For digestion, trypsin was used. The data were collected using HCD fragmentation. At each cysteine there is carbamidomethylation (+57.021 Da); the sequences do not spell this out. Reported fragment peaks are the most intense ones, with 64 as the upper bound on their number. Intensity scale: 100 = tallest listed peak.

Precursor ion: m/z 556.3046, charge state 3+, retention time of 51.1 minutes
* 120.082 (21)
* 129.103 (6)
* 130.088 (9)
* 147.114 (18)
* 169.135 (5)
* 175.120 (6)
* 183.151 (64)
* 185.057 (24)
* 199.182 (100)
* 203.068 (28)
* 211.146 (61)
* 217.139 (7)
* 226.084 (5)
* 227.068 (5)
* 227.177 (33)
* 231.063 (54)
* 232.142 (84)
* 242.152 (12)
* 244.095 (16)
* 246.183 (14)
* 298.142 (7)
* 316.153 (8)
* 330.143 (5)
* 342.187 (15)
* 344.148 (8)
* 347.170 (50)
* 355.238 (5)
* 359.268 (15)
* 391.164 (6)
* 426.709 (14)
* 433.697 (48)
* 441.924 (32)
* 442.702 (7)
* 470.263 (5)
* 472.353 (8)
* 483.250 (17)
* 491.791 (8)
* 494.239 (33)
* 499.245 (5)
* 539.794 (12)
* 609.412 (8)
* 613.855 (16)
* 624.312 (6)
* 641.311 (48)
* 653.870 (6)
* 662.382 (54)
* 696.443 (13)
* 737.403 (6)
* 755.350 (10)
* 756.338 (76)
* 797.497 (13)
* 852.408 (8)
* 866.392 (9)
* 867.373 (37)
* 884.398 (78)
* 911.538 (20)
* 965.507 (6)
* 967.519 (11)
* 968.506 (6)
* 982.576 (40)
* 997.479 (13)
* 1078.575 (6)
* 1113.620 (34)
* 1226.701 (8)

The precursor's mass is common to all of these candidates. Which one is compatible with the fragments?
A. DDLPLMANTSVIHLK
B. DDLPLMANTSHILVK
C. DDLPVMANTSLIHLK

Candidate B, DDLPLMANTSHILVK. Ion types: b and y; matched: 13 for A, 16 for B and 6 for C.

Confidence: 0.99
Assigned peaks: 147.11 y1 +K, 246.18 y2 +V, 359.27 y3 +L, 472.35 y4 +I, 609.41 y5 +H, 696.44 y6 +S, 797.50 y7 +T, 911.54 y8 +N, 982.58 y9 +A, 491.79 y9++, 1113.62 y10 +M, 1226.70 y11 +L, 613.86 y11++, 662.38 y12++ +P, 441.92 y12+++, 231.06 b2 +DD, 344.15 b3 +L, 129.10 y1-H2O, 130.09 y1-NH3, 653.87 y12-NH3++, 203.07 a2, 316.15 a3, 342.19 int(PLM)